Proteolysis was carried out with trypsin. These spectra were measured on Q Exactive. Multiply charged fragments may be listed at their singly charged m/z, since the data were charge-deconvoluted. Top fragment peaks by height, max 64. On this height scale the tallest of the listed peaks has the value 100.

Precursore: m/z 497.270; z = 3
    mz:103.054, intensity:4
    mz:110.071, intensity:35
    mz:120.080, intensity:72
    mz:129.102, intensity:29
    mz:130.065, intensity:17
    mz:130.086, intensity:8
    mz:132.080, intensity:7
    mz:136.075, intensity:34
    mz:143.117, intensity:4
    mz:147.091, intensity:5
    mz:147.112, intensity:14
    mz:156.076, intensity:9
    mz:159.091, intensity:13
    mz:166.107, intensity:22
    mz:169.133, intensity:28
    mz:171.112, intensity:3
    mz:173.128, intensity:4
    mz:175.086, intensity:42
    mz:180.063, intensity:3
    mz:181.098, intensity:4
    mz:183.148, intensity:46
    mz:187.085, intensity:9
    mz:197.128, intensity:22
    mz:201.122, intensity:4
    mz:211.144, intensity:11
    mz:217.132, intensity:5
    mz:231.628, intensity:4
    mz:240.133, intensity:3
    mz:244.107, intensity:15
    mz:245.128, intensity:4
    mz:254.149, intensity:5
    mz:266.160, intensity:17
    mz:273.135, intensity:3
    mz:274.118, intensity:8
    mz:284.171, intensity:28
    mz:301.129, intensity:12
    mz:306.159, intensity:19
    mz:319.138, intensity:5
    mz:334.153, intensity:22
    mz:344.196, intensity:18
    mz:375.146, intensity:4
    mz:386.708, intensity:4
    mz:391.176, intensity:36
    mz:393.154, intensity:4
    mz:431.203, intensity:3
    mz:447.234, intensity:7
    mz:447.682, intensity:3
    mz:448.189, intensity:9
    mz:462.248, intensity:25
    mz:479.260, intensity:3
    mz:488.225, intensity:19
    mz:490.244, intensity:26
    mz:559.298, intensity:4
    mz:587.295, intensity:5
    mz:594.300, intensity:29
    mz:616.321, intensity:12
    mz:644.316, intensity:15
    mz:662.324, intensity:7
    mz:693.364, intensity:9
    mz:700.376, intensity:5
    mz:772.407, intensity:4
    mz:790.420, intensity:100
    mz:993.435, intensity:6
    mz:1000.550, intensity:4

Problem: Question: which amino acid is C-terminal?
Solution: Lysine, K.

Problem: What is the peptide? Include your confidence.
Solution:
1. FWGVPIPVFYHK | 99%

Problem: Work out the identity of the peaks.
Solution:
- y6, 790.420
- immonium F, 120.080
- internal PI-CO, 183.148
- b3, 391.176
- immonium H, 110.071
- immonium Y, 136.075
- y4, 594.300
- y1-H2O, 129.102
- internal VP-CO, 169.133
- y2, 284.171
- b4, 490.244
- a4, 462.248
- internal VP, 197.128
- b2, 334.153
- a2, 306.159
- internal PVF, 344.196
- y2-H2O, 266.160
- internal WG, 244.107
- internal PVFYH, 644.316
- y1, 147.112
- immonium W, 159.091
- internal YH, 301.129
- internal PI, 211.144
- y5, 693.364
- y1-NH3, 130.086
- y3, 447.234
- internal GVP, 254.149
- b5, 587.295
- b6, 700.376
- a5, 559.298
- y8, 1000.550
- internal YH-CO, 273.135

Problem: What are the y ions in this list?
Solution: y1, y2, y3, y4, y5, y6 and y8.

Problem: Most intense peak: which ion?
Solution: m/z 790.420 is y6: the last 6 residues (PVFYHK), charge 1+.